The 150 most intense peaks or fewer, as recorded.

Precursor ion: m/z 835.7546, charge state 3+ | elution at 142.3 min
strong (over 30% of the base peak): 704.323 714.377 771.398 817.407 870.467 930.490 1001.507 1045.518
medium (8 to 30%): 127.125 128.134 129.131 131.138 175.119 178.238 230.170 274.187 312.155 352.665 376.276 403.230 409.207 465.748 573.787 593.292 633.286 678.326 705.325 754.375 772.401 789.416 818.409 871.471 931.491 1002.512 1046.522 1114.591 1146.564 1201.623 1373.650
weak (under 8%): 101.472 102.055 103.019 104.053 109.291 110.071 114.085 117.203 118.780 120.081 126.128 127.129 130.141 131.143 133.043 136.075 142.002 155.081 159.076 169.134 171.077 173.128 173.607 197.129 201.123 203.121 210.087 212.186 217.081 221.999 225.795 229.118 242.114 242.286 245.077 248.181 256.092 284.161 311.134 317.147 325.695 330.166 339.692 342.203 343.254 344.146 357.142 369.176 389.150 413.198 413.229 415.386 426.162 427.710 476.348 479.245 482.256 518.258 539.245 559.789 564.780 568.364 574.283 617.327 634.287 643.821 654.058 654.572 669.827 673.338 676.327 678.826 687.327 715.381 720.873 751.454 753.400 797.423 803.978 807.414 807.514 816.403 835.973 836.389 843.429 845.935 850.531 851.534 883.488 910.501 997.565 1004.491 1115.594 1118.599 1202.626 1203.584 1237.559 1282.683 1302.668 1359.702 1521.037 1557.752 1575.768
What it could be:
* (tmt)-GGC(cam)EAILDTGTSLMVGPVDEVR, probability 99%
Modifications: a TMT 6/10/11-plex tag on the N-terminus and carbamidomethylation on C3 | Elemental formula: C102[13C]4H178N27[15N]O37S2 | Monoisotopic mass: 2504.2454 Da | Error: -1.4 ppm | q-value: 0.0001 | Observed mass: 2504.242 Da
Ions assigned:
y1 175.12
y2 274.19
y3 403.23
y4 518.26
y5 617.33
y6 714.38
y7 771.40
y8 870.47
y9 1001.51
y10 1114.59
y11 1201.62
y12 1302.67
y13 1359.70
y15 1575.77
b4 633.29
b5 704.32
b6 817.41
b7 930.49
b8 1045.52
b9 1146.56
b10 1203.58
y7-NH3 754.38
y15-H2O 1557.75
b12-H2O 1373.65
a5 676.33
a6 789.42
GP internal 155.08
TG internal 159.08
PV-CO internal 169.13
SL-CO internal 173.13
PV internal 197.13
SL internal 201.12
DT internal 217.08
LD internal 229.12
DE internal 245.08
PVD internal 312.16
LDT internal 330.17
ILD internal 342.20
VDE internal 344.15
GPVD internal 369.18
E immonium 102.06
M immonium 104.05
C(cam) immonium 133.04
cleaved tag 230.17
reporter ion 126.13
reporter ion 127.13
reporter ion 127.13
reporter ion 128.13
reporter ion 129.13
reporter ion 130.14
reporter ion 131.14
reporter ion 131.14
b4 iso1 634.29
b5 iso1 705.33
y6 iso1 715.38
y7 iso1 772.40
b6 iso1 818.41
y8 iso1 871.47
b7 iso1 931.49
y9 iso1 1002.51
b8 iso1 1046.52
y10 iso1 1115.59
y11 iso1 1202.63

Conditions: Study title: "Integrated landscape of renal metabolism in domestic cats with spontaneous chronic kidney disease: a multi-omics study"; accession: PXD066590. The sample was taken from Felis catus. The sample: material: kidney medulla. The digestion used trypsin. The experiment used Orbitrap Fusion Lumos as its mass spectrometer.